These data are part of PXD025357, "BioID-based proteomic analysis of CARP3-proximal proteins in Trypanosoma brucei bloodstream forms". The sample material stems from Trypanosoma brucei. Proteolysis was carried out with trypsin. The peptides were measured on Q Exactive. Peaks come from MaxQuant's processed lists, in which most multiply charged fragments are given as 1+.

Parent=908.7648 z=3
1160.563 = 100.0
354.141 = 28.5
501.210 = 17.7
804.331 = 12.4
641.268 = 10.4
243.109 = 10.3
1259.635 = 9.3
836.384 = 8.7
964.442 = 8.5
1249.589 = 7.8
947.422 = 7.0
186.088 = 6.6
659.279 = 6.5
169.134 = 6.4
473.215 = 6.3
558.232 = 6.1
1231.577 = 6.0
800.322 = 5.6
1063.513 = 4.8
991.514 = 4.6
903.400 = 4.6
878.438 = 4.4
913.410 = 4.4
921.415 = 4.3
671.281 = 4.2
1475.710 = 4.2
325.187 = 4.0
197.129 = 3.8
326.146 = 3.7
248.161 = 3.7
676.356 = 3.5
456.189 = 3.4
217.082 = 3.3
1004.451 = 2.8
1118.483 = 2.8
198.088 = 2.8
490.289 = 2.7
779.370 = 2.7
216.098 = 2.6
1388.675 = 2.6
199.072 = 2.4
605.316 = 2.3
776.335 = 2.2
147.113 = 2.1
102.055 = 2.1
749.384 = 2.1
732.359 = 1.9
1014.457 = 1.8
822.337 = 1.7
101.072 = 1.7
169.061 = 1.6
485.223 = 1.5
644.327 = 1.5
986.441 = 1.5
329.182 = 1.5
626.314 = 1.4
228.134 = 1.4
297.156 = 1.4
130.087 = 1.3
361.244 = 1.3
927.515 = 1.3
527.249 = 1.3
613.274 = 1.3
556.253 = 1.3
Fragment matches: {"147.113": "y1", "248.161": "y2", "361.244": "y3", "490.289": "y4", "605.316": "y5", "676.356": "y6", "836.384": "y7", "964.442": "y8", "1063.513": "y9", "1160.563": "y10", "1259.635": "y11", "1388.675": "y12", "1475.710": "y13", "169.061": "b2", "354.141": "b4", "501.210": "b5", "558.232": "b6", "659.279": "b7", "822.337": "b8", "921.415": "b9", "1249.589": "b12", "130.087": "y1-NH3", "947.422": "y8-NH3", "641.268": "b7-H2O", "804.331": "b8-H2O", "903.400": "b9-H2O", "1004.451": "b10-H2O", "1118.483": "b11-H2O", "1231.577": "b12-H2O", "198.088": "a3", "326.146": "a4", "473.215": "a5", "169.134": "internal VP-CO", "186.088": "internal GQ", "197.129": "internal VP", "199.072": "internal SE-H2O", "216.098": "internal TN", "217.082": "internal SE", "228.134": "internal NL", "243.109": "internal GGQ", "325.187": "internal PVQ", "329.182": "internal TNL", "556.253": "internal PVQC(+57.02)A", "671.281": "internal PVQC(+57.02)AD", "101.072": "Imm-Q", "102.055": "Imm-E"}
Leading candidate: (-17.03)-QGGQFGTYVTNLSEVPVQC(+57.02)ADEITK, probability 0.99
Formula: C118H182N30O42S | Bonds covered: 20 of 24 | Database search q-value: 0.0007 | Organism: Trypanosoma brucei | Stretches of unproven order: Q1-G2, G3-Q4, T10-L12